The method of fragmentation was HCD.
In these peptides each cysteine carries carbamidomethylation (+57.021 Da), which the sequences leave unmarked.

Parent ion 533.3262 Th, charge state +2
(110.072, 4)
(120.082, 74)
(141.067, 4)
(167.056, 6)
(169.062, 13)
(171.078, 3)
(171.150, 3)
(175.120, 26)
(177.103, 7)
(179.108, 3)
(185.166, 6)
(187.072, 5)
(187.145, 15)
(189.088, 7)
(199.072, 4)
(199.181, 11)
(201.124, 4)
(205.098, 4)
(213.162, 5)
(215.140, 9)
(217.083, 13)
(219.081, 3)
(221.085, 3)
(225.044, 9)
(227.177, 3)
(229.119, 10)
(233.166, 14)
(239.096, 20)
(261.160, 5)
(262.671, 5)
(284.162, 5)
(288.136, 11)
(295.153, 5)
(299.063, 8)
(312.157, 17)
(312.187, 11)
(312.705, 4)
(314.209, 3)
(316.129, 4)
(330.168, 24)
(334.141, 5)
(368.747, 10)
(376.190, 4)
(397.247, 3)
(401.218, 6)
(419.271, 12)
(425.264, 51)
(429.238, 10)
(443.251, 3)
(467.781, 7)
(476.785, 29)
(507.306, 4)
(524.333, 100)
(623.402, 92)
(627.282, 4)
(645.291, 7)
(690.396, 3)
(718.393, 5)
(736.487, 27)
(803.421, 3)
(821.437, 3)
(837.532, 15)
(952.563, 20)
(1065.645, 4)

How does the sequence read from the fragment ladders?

The neutral mass is 1064.638 Da for the 2+ precursor at m/z 533.3262.

Beginning at water plus a proton (19.018), read the y ions from the C-terminus:
y1 175.120: +156.102 = R
y3 425.264: +250.144 = tentatively H + L/I, order unknown
y4 524.333: +99.069 = V
y5 623.402: +99.069 = V
y6 736.487: +113.085 = L/I
y7 837.532: +101.045 = T
y8 952.563: +115.031 = D
How far from the last y ion to MH+? 113.08 = L/I

Stepping through the b ions from the N-terminus, beginning from a proton (1.007):
b2 229.119: +228.112 = tentatively D + L/I, or E + V, or M + P, order unknown
b3 330.168: +101.049 = T
b4 443.251: +113.083 = L/I

These singly charged ions give only part of the sequence: LDTLVV<250.144>R. Mass does not tell L from I, so L stands for either.

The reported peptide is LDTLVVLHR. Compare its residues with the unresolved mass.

Gap 250.144 -> LH (250.143)
The whole peptide comes to 1064.634 Da, against 1064.638 measured.

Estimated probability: 0.99
Peak assignments:
Imm-H: 110.072
y1: 175.120
internal-LV-CO: 185.166
internal-TL-CO: 187.145
internal-DT-CO: 189.088
internal-DT-H2O: 199.072
a2: 201.124
internal-LV: 213.162
internal-TL: 215.140
internal-DT: 217.083
b2: 229.119
y4++: 262.671
y2-NH3: 295.153
b3-H2O: 312.157
internal-TLV: 314.209
b3: 330.168
y6++: 368.747
y7++: 419.271
y3: 425.264
internal-DTLV: 429.238
b4: 443.251
y8-H2O++: 467.781
y8++: 476.785
y4-NH3: 507.306
y4: 524.333
y5: 623.402
y6: 736.487
y7: 837.532
y8: 952.563
prec: 1065.645